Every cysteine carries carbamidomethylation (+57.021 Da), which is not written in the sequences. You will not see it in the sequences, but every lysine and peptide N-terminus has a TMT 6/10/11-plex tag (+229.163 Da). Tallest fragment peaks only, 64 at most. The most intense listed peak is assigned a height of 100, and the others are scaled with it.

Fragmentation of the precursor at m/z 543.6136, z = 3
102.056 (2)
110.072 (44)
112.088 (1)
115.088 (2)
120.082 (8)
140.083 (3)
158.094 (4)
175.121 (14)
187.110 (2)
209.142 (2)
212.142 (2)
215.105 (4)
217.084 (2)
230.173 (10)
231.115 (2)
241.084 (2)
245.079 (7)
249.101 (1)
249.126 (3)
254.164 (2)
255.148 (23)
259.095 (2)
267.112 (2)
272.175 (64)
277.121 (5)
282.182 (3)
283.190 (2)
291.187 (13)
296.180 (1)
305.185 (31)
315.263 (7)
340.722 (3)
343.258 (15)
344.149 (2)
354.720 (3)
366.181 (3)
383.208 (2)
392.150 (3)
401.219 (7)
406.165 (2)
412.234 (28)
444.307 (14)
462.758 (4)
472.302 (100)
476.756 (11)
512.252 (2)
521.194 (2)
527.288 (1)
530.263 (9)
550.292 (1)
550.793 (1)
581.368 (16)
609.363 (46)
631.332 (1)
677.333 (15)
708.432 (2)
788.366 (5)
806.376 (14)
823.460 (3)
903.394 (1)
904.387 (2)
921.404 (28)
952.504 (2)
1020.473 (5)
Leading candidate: LEHVDEFEEPR (secure)
Modifications: only the fixed ones | Formula: C69[13C]4H110N17[15N]O24 | Calculated mass: 1627.8045 Da | Cleavages seen: 10 of 10 | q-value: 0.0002 | Residues whose order the peaks leave open: none
Annotated peaks:
102.056 (2) (imm. E)
110.072 (44) (imm. H)
112.088 (1) (imm. R-17)
115.088 (2) (?)
120.082 (8) (imm. F)
140.083 (3) (?)
158.094 (4) (y1-17)
175.121 (14) (y1)
187.110 (2) (int(VD-28))
209.142 (2) (?)
212.142 (2) (?)
215.105 (4) (int(VD))
217.084 (2) (int(DE-28))
230.173 (10) (whole tag)
231.115 (2) (?)
241.084 (2) (int(EE-18))
245.079 (7) (int(DE))
249.101 (1) (int(EH-18))
249.126 (3) (int(EF-28))
254.164 (2) (y2-18)
255.148 (23) (y2-17)
259.095 (2) (int(EE))
267.112 (2) (int(EH))
272.175 (64) (y2)
277.121 (5) (int(EF))
282.182 (3) (?)
283.190 (2) (?)
291.187 (13) (?)
296.180 (1) (b3-18^2+)
305.185 (31) (b3^2+)
315.263 (7) (a1)
340.722 (3) (?)
343.258 (15) (b1)
344.149 (2) (int(VDE))
354.720 (3) (b4^2+)
366.181 (3) (int(EHV))
383.208 (2) (y3-18)
392.150 (3) (int(DEF))
401.219 (7) (y3)
406.165 (2) (int(EFE))
412.234 (28) (b5^2+)
444.307 (14) (a2)
462.758 (4) (?)
472.302 (100) (b2)
476.756 (11) (b6^2+)
512.252 (2) (y4-18)
521.194 (2) (int(DEFE))
527.288 (1) (?)
530.263 (9) (y4)
550.292 (1) (b7^2+)
550.793 (1) (b7^2+ 13C)
581.368 (16) (a3)
609.363 (46) (b3)
631.332 (1) (?)
677.333 (15) (y5)
708.432 (2) (b4)
788.366 (5) (y6-18)
806.376 (14) (y6)
823.460 (3) (b5)
903.394 (1) (y7-18)
904.387 (2) (?)
921.404 (28) (y7)
952.504 (2) (b6)
1020.473 (5) (y8)

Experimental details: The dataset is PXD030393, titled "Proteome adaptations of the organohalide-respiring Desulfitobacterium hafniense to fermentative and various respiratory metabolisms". In terms of species, the sample is from Desulfitobacterium hafniense DCB-2. Conditions of this sample: strain: DCB-2; material: cells; extract: OFF-Gel peptide fraction; fraction: 01. The protein sample was treated with trypsin for digestion. Fragmentation by HCD; spectra measured on Orbitrap Fusion Lumos.